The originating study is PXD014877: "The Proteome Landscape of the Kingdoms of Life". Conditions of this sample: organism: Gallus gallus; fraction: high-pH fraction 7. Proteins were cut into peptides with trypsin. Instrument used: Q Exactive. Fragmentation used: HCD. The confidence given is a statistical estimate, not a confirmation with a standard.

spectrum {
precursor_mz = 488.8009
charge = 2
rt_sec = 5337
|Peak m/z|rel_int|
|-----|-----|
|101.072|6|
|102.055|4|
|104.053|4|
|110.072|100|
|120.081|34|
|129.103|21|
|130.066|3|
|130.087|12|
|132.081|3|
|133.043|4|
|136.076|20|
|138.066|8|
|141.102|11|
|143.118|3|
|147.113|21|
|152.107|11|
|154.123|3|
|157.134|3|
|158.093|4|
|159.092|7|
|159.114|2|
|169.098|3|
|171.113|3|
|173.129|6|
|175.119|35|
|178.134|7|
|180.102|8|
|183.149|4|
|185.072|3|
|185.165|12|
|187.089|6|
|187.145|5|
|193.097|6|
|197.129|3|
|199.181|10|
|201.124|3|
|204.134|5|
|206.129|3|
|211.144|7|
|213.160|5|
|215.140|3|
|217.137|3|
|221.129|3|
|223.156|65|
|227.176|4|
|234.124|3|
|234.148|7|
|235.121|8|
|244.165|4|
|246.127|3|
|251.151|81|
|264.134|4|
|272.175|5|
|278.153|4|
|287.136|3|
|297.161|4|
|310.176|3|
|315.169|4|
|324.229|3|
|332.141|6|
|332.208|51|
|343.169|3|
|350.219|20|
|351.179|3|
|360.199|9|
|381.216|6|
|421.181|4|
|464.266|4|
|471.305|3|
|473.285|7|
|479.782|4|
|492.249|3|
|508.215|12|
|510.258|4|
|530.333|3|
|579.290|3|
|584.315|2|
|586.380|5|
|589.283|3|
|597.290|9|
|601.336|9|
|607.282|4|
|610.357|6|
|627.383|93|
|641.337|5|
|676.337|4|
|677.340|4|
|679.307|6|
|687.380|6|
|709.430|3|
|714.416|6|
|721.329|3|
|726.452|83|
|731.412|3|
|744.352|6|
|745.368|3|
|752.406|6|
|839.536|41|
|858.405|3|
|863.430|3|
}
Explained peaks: 175.119 (y1); 530.333 (y4); 627.383 (y5); 726.452 (y6); 839.536 (y7); 251.151 (b2); 350.219 (b3); 158.093 (y1-NH3); 287.136 (y2-NH3); 610.357 (y5-NH3); 709.430 (y6-NH3); 332.208 (b3-H2O); 223.156 (a2); 183.149 (int PL-CO); 185.165 (int LV-CO); 197.129 (int VP); 199.181 (int LI-CO); 211.144 (int PL); 213.160 (int LV); 227.176 (int LI); 324.229 (int PLI); 102.055 (Imm-E); 110.072 (Imm-H)
Proposed peptide: HLVPLIER, probability 98%
Monoisotopic mass: 975.5866 Da; Error: +0.7 ppm; Bond coverage: 5 of 7; Stretches of unproven order: L5-E7